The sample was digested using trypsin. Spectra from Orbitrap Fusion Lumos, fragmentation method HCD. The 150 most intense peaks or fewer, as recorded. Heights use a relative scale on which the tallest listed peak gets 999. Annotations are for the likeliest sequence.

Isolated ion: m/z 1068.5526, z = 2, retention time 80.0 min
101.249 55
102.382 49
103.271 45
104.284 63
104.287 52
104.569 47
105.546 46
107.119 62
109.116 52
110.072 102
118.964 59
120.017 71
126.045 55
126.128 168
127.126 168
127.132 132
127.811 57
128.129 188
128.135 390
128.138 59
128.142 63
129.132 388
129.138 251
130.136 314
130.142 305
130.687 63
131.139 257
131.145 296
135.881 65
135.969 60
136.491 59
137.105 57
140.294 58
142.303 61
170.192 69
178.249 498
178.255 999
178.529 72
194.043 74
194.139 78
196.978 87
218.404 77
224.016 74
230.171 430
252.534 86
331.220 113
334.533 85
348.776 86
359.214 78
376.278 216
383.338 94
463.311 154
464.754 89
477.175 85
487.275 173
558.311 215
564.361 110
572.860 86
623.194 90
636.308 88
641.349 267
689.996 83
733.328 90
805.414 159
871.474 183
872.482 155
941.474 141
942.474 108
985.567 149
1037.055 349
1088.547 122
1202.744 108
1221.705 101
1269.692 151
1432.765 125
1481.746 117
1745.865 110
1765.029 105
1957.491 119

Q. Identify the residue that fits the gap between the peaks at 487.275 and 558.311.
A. The step is 71.036; alanine (A) has residue mass 71.037 and matches it.

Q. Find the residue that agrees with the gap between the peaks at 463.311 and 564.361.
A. The gap comes to 101.050. The residue that fits is threonine (T), residue mass 101.048.

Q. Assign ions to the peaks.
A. 110.07 is imm(H) | 126.13 is reporter | 127.13 is reporter | 127.13 is reporter | 128.13 is reporter | 128.14 is reporter | 128.14 is reporter | 128.14 is reporter | 129.13 is reporter | 129.14 is reporter | 130.14 is reporter | 130.14 is reporter | 131.14 is reporter | 131.15 is reporter | 230.17 is intact tag | 331.22 is a1 | 359.21 is b1 | 376.28 is y1 | 463.31 is y2 | 487.28 is b2 | 558.31 is b3 | 564.36 is y3 | 641.35 is b4-CH4SO | 871.47 is y6 | 872.48 is y6+i | 941.47 is b6-CH4SO | 942.47 is b6-CH4SO+i | 1088.55 is b7-CH4SO

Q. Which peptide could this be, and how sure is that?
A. (tmt)-EQAM(ox)YHFLSGYTSK(tmt), 99%

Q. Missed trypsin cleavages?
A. None were missed.